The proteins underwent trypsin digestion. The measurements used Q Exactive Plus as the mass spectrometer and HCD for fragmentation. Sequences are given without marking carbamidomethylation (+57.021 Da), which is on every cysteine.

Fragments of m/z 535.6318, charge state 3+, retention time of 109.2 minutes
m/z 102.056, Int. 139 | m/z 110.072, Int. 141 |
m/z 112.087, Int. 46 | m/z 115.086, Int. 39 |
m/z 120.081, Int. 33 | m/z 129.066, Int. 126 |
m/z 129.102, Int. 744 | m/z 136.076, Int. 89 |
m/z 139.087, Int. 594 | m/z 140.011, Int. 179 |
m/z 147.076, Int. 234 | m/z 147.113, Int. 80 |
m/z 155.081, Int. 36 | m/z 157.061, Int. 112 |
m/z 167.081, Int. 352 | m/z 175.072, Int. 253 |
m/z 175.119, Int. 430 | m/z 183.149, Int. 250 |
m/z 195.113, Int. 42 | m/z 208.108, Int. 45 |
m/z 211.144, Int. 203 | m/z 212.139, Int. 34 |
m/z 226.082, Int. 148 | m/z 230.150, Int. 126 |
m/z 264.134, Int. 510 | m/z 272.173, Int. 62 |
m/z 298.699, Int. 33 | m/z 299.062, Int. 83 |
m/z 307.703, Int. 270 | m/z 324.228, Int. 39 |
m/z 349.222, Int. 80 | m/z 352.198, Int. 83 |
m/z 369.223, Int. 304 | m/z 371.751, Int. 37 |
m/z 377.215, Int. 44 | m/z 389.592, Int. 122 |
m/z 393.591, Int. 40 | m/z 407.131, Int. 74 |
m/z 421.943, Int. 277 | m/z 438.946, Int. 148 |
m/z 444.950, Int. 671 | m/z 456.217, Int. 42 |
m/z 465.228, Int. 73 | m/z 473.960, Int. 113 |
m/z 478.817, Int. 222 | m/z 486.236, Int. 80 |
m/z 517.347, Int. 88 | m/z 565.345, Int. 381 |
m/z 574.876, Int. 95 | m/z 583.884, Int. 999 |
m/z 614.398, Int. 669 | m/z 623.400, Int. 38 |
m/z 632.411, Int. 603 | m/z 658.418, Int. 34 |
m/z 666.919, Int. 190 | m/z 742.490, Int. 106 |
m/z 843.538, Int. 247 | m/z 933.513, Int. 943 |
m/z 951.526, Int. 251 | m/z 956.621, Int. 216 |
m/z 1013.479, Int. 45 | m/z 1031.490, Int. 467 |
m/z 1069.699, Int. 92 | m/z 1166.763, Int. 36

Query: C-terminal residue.
It is arginine (R).

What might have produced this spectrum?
{"SSS[Phospho]PPILTKPTLKR": "high"}

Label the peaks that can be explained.
immonium R-NH3 112.087, a2 147.076, b2-H2O 157.061, b2 175.072, y1 175.119, y5-H2O++ 298.699, y5++ 307.703, int. PIL 324.228, y6++ 371.751, y11+++ 421.943, y8++ 478.817, y4 517.347, y10-H2O++ 574.876, y10++ 583.884, y5 614.398, y11-H2O++ 623.400, y11++ 632.411, y12-H3PO4++ 666.919, y6 742.490, y7 843.538, y8 956.621, y9 1069.699, y10 1166.763